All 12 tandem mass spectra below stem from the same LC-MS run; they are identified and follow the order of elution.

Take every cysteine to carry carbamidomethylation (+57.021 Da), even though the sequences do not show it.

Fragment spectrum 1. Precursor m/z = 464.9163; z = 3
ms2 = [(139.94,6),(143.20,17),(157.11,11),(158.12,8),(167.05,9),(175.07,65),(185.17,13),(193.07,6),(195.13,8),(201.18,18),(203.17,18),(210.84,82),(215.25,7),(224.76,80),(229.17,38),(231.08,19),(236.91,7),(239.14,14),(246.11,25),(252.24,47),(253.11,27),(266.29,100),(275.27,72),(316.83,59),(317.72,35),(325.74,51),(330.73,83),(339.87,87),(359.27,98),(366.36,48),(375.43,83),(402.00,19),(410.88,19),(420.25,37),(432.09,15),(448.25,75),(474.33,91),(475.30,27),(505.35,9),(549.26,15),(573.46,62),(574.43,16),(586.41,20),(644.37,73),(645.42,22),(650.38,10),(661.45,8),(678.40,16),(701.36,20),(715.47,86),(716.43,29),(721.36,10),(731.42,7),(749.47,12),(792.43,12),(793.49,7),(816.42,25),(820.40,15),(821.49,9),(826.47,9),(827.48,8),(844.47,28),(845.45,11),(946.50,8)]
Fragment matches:
y1 +R: 175.07
y2 +A: 246.11
y3 +L: 359.27
y4 +D: 474.33
y5 +V: 573.46
y6 +A: 644.37
y7 +A: 715.47
y8 +E: 844.47
b4: 448.25
b4²⁺: 224.76
b5 +T: 549.26
b5²⁺: 275.27
b6 +E: 678.40
b6²⁺: 339.87
b7 +A: 749.47
b7²⁺: 375.43
b8 +A: 820.40
b8²⁺: 410.88
y1-H2O: 157.11
y8-H2O: 826.47
b6-NH3: 661.45
b6-H2O²⁺: 330.73
b7-H2O: 731.42
b7-H2O²⁺: 366.36
y4+i: 475.30
y6+i: 645.42
y7+i: 716.43
b8+i: 821.49
y8+i: 845.45
Match: RPGHTEAAVDLAR - 99%
Mods: none | Elemental formula: C58H97N21O19 | Source protein: Riboflavin biosynthesis protein RibBA (ribAB, I7GAE8) | Residues: 141-153 | Protein's organism: Mycolicibacterium smegmatis

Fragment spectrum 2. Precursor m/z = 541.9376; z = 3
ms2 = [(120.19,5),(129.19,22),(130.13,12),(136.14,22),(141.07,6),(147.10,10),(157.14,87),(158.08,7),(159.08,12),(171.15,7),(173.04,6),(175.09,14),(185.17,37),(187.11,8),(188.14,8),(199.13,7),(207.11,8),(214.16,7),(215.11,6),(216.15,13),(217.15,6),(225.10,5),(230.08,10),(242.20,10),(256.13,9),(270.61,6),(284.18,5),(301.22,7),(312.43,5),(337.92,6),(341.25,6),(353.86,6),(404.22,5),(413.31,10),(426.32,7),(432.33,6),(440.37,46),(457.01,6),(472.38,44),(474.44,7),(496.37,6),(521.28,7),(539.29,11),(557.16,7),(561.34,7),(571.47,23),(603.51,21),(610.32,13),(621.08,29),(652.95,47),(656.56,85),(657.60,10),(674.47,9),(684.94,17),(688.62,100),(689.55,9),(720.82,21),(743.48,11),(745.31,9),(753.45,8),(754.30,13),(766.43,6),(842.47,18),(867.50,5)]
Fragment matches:
y1 +R: 175.09
y6: 674.47
y8²⁺ +LR: 472.38
y11²⁺ +YM(+15.99)D: 684.94
y12²⁺ +A: 720.82
b2 +AL: 185.17
b3 +A: 256.13
a2 or y1-H2O: 157.14
y10²⁺ or b11²⁺: 603.51
immonium Y: 136.14
Match: ALAYM(+15.99)DLRPGTPM(+15.99)R - 90%
Mods: oxidation on M5 and oxidation on M13 | Elemental formula: C69H114N20O21S2 | Source protein: 3-isopropylmalate dehydratase large subunit (leuC, A0QUY9) | Residues: 336-349 | Protein's organism: Mycolicibacterium smegmatis

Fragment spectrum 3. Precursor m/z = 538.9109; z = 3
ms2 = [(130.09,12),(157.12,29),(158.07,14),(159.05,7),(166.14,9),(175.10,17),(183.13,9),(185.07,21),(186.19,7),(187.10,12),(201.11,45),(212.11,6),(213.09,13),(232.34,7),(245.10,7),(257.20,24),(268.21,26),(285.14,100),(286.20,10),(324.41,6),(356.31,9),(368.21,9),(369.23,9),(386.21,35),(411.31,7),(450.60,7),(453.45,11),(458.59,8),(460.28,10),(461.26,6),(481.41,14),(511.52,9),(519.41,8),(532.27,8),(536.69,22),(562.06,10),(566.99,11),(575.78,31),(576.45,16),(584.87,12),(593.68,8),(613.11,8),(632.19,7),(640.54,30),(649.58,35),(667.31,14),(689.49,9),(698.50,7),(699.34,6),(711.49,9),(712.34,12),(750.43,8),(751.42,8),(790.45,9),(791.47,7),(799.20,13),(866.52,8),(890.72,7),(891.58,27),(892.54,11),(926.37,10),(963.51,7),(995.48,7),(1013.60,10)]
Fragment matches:
b2 +FH: 285.14
b3 +T: 386.21
b10²⁺: 584.87
b11²⁺ +E: 649.58
y2-H2O: 201.11
b3-H2O: 368.21
b5-H2O: 667.31
b8-H2O: 926.37
b9-H2O²⁺: 532.27
b10-H2O²⁺: 575.78
b11-H2O²⁺: 640.54
a2: 257.20
Match: FHTLWSGDHSEVEA - 90%
Mods: none | Elemental formula: C72H99N19O24 | Source protein: 6-phosphogluconate dehydrogenase, decarboxylating (gnd, A0QYE7) | Residues: 475-488 | Protein's organism: Mycolicibacterium smegmatis

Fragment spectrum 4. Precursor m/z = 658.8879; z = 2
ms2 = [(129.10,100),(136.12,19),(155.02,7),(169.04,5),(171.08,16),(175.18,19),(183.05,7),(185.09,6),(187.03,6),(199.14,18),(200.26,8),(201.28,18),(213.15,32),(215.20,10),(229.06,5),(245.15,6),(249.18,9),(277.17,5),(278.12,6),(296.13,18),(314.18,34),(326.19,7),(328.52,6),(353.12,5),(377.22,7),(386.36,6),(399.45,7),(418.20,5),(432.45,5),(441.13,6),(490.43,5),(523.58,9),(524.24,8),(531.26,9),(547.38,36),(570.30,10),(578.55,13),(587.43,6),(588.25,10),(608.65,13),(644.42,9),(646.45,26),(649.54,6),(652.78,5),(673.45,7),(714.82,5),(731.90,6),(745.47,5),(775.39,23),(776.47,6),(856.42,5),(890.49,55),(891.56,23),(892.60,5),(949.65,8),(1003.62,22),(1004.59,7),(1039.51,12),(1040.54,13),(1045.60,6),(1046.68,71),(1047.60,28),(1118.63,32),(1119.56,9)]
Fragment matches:
y1 +R: 175.18
y4 +SLG: 432.45
y5 +V: 531.26
y6 +L: 644.42
y7 +T: 745.47
y9 +GF: 949.65
y10 +P: 1046.68
y11²⁺ +K: 588.25
b7: 673.45
y2-NH3: 215.20
y10+i: 1047.60
Match: AAKPGFTLVSLGR - 99%
Mods: none | Elemental formula: C60H101N17O16 | Source protein: D-isomer specific 2-hydroxyacid dehydrogenase, NAD-binding (MSMEG_3422, A0QXT8) | Residues: 244-256 | Protein's organism: Mycolicibacterium smegmatis

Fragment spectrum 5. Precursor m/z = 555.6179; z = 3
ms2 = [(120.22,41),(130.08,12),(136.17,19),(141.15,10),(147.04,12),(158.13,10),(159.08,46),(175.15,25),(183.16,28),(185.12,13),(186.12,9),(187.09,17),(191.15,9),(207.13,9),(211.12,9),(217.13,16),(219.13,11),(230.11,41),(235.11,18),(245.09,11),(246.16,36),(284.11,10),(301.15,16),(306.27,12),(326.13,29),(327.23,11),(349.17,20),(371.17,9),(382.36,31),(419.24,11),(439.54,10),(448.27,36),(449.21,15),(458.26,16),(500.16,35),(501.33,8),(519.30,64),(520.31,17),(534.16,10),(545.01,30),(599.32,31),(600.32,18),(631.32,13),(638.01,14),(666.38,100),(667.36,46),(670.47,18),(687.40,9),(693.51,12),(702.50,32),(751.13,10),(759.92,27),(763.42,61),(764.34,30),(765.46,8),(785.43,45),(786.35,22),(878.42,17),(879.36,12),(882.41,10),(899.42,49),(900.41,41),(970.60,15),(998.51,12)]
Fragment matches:
y1 +R: 175.15
y2 +A: 246.16
y4 +PD: 458.26
y6 +AH: 666.38
y7 +P: 763.42
y7²⁺: 382.36
y8 +D: 878.42
y10²⁺ +PI: 545.01
b2 +TG: 159.08
b3 +A: 230.11
b4 +A: 301.15
b10²⁺: 500.16
y1-NH3: 158.13
immonium Y: 136.17
y6+i: 667.36
y7+i: 764.34
y8+i: 879.36
Match: TGAAYLPIDPAHPDAR - 99%
Mods: none | Elemental formula: C74H113N21O23

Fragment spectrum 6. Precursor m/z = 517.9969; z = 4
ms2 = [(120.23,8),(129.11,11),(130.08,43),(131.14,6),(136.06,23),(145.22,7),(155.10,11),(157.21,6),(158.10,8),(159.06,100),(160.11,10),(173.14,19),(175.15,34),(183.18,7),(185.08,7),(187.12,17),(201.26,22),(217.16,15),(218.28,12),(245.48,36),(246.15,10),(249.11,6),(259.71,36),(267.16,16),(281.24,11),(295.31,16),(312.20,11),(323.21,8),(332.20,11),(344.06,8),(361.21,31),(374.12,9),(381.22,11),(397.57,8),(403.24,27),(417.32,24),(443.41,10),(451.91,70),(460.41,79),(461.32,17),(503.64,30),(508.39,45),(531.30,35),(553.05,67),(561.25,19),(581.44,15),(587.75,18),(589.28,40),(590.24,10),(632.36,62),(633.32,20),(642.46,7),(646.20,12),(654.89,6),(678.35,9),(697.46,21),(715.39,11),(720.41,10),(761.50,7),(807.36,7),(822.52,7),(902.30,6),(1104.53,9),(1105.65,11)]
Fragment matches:
y1 +R: 175.15
y3 +GE: 361.21
y4 +V: 460.41
y5 +A: 531.30
y6 +T: 632.36
b2 +HE: 267.16
b4 +GG: 381.22
b5²⁺ +H: 259.71
b6 +A: 589.28
b6²⁺: 295.31
b8²⁺ +PF: 417.32
b11 +SLA: 1104.53
b11²⁺: 553.05
b12²⁺ +W: 646.20
y1-H2O: 157.21
y1-NH3: 158.10
b2-H2O: 249.11
b9-H2O²⁺: 451.91
b10-H2O²⁺: 508.39
a6: 561.25
immonium F: 120.23
immonium W: 159.06
y4+i: 461.32
b6+i: 590.24
y6+i: 633.32
Match: HEGGHAPFSLAWM(+15.99)TAVGER - 99%
Mods: oxidation on M13 | Elemental formula: C91H133N27O27S | Source protein: F420-dependent glucose-6-phosphate dehydrogenase (fgd, A0QQJ4) | Residues: 46-64 | Protein's organism: Mycolicibacterium smegmatis

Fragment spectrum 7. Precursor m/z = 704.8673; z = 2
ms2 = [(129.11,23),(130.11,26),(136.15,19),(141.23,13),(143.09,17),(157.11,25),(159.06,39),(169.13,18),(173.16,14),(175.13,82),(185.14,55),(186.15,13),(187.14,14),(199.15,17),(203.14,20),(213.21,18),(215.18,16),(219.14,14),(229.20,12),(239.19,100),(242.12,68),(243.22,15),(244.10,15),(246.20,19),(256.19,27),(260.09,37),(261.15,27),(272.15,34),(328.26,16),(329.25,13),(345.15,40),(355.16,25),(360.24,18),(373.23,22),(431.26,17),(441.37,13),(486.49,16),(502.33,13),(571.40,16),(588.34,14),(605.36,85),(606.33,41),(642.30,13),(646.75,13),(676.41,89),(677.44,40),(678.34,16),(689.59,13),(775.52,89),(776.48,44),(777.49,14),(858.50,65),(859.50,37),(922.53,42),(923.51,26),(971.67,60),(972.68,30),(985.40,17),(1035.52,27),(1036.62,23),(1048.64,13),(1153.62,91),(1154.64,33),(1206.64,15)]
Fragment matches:
y1 +R: 175.13
y7: 985.40
y9 +PA: 1153.62
b2 +VR: 256.19
b5 +PAF: 571.40
b6 +A: 642.30
b9 +YWG: 1048.64
y1-H2O: 157.11
b2-NH3: 239.19
immonium Y: 136.15
immonium W: 159.06
y9+i: 1154.64
Match: VRPAFAYWGWR - 99%
Mods: none | Elemental formula: C70H93N19O13

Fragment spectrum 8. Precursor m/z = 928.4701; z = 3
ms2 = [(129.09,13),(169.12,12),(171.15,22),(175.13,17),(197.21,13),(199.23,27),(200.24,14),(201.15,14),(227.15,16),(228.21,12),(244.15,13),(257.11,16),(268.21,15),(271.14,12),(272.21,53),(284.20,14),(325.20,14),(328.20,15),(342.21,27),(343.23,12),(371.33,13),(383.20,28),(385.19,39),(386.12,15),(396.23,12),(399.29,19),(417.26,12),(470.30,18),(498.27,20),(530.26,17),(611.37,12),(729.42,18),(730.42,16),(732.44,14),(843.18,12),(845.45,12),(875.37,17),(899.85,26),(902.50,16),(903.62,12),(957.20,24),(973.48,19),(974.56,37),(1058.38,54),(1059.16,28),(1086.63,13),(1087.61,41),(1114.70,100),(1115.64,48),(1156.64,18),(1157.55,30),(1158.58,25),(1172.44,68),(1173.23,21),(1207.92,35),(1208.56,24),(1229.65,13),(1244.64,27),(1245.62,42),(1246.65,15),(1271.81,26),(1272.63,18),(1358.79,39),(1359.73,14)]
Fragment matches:
y1 +R: 175.13
y8: 732.44
y10 +AV: 902.50
y13 +DPD: 1229.65
y16²⁺ +WRL: 843.18
y17²⁺ +L: 899.85
y18²⁺ +D: 957.20
y20²⁺ +SD: 1058.38
y22²⁺ +DL: 1172.44
y23²⁺ +A: 1207.92
y25²⁺ +GA: 1271.81
b2 +LG: 171.15
y3-H2O or a4: 271.14
y4-H2O or a5: 342.21
y12 or y21²⁺: 1114.70
Match: LGAGAADLSDDLWRLDPDAVSLTAAGGR - 90%
Mods: none | Elemental formula: C119H191N35O42

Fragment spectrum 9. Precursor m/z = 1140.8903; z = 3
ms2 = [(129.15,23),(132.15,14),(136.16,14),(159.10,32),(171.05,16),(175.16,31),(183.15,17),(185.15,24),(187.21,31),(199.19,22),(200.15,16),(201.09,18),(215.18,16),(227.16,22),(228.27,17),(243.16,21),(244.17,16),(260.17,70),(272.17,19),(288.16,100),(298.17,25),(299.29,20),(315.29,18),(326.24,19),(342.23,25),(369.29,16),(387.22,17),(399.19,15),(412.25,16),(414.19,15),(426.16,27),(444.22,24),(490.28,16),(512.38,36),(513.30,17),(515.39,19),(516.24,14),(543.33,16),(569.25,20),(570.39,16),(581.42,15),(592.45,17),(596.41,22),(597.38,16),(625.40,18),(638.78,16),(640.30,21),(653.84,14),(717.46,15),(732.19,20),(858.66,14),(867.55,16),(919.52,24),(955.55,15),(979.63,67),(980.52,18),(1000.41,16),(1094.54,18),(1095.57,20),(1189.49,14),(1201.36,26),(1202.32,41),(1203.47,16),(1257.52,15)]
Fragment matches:
y1 +R: 175.16
y4 +HLS: 512.38
y5 +I: 625.40
y8 +PEQ: 979.63
y8²⁺: 490.28
y9 +D: 1094.54
y10 +Y: 1257.52
b2 +TW: 288.16
b3 +V: 387.22
b4 +G: 444.22
b5 +V: 543.33
b4-H2O: 426.16
b6-H2O: 596.41
a2: 260.17
immonium Y: 136.16
immonium W: 159.10
y8+i: 980.52
Match: TWVGVAGTMTTLSALAQNMTEYDPEQIHLSR - 90%
Mods: none | Elemental formula: C148H234N40O49S2 | Source protein: Exopolyphosphatase 2 (MSMEG_5413, A0R3B6) | Residues: 212-242 | Protein's organism: Mycolicibacterium smegmatis

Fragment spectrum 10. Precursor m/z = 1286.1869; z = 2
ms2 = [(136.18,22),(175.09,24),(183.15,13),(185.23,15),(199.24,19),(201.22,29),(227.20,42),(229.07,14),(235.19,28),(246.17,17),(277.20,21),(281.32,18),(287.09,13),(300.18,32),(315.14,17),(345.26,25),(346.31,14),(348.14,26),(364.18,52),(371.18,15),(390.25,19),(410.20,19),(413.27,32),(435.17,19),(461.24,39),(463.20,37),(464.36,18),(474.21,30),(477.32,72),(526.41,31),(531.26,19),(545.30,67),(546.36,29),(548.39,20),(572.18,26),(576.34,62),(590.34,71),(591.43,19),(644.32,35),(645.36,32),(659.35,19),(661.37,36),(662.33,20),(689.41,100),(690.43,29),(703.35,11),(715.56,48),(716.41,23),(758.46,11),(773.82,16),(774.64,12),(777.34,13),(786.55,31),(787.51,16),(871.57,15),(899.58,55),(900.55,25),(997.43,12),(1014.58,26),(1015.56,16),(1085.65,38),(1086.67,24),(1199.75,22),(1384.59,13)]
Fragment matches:
y1 +R: 175.09
y2 +A: 246.17
y3 +V: 345.26
y4 +E: 474.21
y5 +A: 545.30
y7 +GL: 715.56
y8 +A: 786.55
y9 +L: 899.58
y10 +D: 1014.58
y11 +A: 1085.65
b2 +LI: 227.20
b3 +Y: 390.25
b4 +A: 461.24
b5 +E: 590.34
b6 +V: 689.41
b8-H2O: 871.57
a2: 199.24
a6: 661.37
immonium Y: 136.18
y5+i: 546.36
b5+i: 591.43
b6+i: 690.43
y7+i: 716.41
y8+i: 787.51
y9+i: 900.55
y10+i: 1015.56
y11+i: 1086.67
Match: LIYAEVISNPSGEIADLAGLAEVAR - 99%
Mods: none | Elemental formula: C114H187N29O38 | Source protein: O-acetylhomoserine/O-acetylserine sulfhydrylase (MSMEI_0232, I7FCS7) | Residues: 151-175 | Protein's organism: Mycolicibacterium smegmatis

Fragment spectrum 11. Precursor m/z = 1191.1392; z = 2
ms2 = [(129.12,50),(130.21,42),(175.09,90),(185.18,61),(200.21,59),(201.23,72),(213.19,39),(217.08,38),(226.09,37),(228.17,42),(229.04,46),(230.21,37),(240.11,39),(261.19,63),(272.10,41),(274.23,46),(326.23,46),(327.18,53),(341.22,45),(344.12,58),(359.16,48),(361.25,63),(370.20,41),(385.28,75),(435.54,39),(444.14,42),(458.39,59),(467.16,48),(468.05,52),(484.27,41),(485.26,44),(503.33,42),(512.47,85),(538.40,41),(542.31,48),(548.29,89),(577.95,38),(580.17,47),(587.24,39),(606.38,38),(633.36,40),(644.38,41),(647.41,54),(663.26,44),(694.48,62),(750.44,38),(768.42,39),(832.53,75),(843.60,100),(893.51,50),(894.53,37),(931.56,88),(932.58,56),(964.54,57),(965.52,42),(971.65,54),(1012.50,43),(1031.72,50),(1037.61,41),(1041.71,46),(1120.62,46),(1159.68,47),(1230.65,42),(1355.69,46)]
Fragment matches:
y3 +GGK: 261.19
y6 +STV: 548.29
y7 +V: 647.41
y9 +PV: 843.60
y11 +GA: 971.65
y15: 1355.69
b2 +SP: 185.18
b6: 467.16
b7 +A: 538.40
b9 +LV: 750.44
y1-H2O: 129.12
b8-H2O: 633.36
Match: SPGGPAALVEFAEALGAPVVSTVGGK - 90%
Mods: none | Elemental formula: C107H173N27O34 | Source protein: acetolactate synthase (MSMEG_4460, A0R0P5) | Residues: 218-243 | Protein's organism: Mycolicibacterium smegmatis

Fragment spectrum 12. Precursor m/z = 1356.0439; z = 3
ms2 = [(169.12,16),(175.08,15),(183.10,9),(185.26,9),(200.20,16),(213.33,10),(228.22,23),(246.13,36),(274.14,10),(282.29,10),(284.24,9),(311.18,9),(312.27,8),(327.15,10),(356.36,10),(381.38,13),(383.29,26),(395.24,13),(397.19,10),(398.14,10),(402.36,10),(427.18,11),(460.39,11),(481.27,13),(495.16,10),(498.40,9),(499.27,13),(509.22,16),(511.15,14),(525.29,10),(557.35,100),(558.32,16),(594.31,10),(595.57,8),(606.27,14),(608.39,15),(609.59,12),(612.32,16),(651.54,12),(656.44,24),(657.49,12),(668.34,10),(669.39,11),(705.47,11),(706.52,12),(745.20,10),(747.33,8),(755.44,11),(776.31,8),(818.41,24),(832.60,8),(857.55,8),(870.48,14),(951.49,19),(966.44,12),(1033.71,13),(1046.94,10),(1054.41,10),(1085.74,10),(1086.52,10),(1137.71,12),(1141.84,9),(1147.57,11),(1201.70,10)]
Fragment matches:
y1 +R: 175.08
y2 +A: 246.13
y4 +VD: 460.39
y5 +P: 557.35
y6 +V: 656.44
y7 +V: 755.44
y8 +D: 870.48
y9 +Y: 1033.71
b3 +NIV: 327.15
b4 +A: 398.14
b5 +T: 499.27
b6 +L: 612.32
b7 +G: 669.39
b10 +PAE: 966.44
b5-H2O: 481.27
b6-H2O: 594.31
a2: 200.20
b2 or y2-H2O: 228.22
y5+i: 558.32
y6+i: 657.49
Match: NIVATLGPAEPPPWQVLPAVDPIADQTELYDVVPVDAR - 90%
Mods: none | Elemental formula: C186H289N45O57 | Source protein: Carboxyl transferase domain protein (MSMEG_4717, A0R1D9) | Residues: 247-284 | Protein's organism: Mycolicibacterium smegmatis

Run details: The sample was obtained from Mycolicibacterium smegmatis. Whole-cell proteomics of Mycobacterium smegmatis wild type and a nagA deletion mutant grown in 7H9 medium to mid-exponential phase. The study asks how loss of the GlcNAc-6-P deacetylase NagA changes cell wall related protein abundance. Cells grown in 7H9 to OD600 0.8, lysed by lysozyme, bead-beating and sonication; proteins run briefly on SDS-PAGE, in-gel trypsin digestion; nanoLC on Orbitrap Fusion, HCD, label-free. Sample details: material: whole cells; medium: Middlebrook 7H9; time: mid-exponential phase (OD600 0.8); genotype: wild type. The protease used was trypsin. Data were collected on Orbitrap Fusion. Fragments were measured at unit resolution, so match them within 0.5 m/z.